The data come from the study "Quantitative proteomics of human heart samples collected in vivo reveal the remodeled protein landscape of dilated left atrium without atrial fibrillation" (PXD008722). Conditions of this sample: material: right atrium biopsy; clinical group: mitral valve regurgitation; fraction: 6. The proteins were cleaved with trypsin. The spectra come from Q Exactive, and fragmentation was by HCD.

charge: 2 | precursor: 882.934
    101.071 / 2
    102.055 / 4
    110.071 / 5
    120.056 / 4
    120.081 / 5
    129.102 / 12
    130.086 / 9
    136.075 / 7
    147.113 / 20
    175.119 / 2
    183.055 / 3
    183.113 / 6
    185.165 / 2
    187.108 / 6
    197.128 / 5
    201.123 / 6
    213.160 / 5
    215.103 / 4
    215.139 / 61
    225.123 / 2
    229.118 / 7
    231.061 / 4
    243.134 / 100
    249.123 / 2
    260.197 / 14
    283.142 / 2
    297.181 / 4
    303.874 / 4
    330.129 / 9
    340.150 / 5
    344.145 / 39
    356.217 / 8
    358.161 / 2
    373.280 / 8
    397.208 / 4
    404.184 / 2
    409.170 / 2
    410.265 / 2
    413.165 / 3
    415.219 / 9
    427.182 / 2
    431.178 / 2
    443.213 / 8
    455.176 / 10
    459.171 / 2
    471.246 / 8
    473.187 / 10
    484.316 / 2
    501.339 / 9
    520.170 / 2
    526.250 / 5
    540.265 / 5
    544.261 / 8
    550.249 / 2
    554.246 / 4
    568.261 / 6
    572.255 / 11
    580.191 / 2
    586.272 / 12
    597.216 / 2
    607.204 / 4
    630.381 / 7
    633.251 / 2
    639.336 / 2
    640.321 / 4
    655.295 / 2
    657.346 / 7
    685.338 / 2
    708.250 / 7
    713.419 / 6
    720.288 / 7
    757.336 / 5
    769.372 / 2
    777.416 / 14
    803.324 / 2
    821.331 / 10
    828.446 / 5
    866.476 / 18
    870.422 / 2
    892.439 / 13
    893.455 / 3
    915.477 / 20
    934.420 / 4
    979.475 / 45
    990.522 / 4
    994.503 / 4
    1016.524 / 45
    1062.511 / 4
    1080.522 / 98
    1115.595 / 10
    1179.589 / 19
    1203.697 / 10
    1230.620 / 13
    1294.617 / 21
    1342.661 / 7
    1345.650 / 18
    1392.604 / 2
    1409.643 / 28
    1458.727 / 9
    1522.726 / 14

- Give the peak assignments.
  {"101.07": "imm(Q)", "102.06": "imm(E)", "129.10": "y1-18", "130.09": "y1-17", "147.11": "y1", "183.11": "int. VT-18", "187.11": "int. DV-28", "201.12": "int. VT", "215.10": "int. DV", "215.14": "a2", "225.12": "b2-18", "229.12": "int. LD", "231.06": "int. DD", "243.13": "b2", "260.20": "y2", "330.13": "int. DDV", "340.15": "int. ELD-18", "344.15": "int. LDD", "356.22": "b3", "358.16": "int. ELD", "373.28": "y3", "431.18": "int. DDVT", "443.21": "int. LDDV", "471.25": "b4", "473.19": "int. ELDD", "484.32": "y4-17", "501.34": "y4", "520.17": "int. N[+0.9840]M[+15.9949]EQ", "568.26": "b5-18", "586.27": "b5", "630.38": "y5", "657.35": "a6", "685.34": "b6", "713.42": "y6-64", "777.42": "y6", "828.45": "y7-64", "892.44": "y7", "915.48": "y8-64", "979.48": "y8", "1016.52": "y9-64", "1062.51": "y9-18", "1080.52": "y9", "1115.60": "y10-64", "1179.59": "y10", "1230.62": "y11-64", "1294.62": "y11", "1345.65": "y12-64", "1409.64": "y12", "1458.73": "y13-64", "1522.73": "y13"}

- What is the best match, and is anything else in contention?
  #1 LELDDVTSN[+0.9840]M[+15.9949]EQIIK (99%)